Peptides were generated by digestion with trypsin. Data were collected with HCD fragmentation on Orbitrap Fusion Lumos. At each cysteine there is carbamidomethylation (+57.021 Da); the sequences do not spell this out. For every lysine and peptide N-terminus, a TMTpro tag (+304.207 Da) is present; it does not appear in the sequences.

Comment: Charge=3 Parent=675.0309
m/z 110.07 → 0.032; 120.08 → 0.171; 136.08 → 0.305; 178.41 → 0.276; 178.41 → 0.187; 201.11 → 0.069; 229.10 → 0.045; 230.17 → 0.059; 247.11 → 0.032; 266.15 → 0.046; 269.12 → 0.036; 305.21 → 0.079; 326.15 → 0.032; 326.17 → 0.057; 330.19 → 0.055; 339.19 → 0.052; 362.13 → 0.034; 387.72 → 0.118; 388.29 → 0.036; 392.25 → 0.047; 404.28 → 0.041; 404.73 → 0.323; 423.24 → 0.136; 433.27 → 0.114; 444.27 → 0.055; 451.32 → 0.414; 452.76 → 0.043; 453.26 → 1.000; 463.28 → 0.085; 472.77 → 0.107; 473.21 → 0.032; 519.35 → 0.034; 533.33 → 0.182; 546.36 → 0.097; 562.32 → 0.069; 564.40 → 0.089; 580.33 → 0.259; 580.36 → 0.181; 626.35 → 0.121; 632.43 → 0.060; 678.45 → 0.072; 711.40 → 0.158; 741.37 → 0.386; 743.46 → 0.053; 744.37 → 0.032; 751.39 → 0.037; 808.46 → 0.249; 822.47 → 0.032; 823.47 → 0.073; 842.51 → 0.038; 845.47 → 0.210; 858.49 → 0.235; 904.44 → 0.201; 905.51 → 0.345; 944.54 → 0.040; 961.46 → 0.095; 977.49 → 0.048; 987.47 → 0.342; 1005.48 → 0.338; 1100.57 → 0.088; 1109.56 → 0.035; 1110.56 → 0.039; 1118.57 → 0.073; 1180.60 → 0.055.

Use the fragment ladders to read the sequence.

With m/z 675.0309 and charge 3+, the precursor has a neutral mass of 2022.071 Da.

From the C-terminus, the y series, with water plus one proton (19.018) as its origin:
y1 451.32: +432.30 = K(+304.21)
y2 580.36: +129.04 = E
y3 711.40: +131.04 = M
y4 808.46: +97.06 = P
y5 905.51: +97.05 = P
Step from the last y ion to MH+: 1117.57 = an unresolved gap

Series: b; read from: N-terminus; start: a proton (1.007):
b1 392.25: +391.24 = S with the terminal +304.21
b2 463.28: +71.03 = A
b3 626.35: +163.07 = Y
b4 741.37: +115.02 = D
b5 904.44: +163.07 = Y
b6 1005.48: +101.04 = T
b7 1118.57: +113.09 = L/I

Record: peptide SAYDYTIPPMEK, matched; mass 2022.063 Da, calculated. The steps do not tell L from I, so the letters chosen there are not shown by the ladders.

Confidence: 99%
Peak labels: y1 451.32, y2 580.36, y3 711.40, y4 808.46, y4^2 404.73, y5 905.51, y5^2 453.26, b1 392.25, b2 463.28, b3 626.35, b4 741.37, b5 904.44, b6 1005.48, b7 1118.57, b6-H2O 987.47, b7-H2O 1100.57, a6 977.49, internal-PM-CO 201.11, internal-PM 229.10, immonium Y 136.08, intact tag 305.21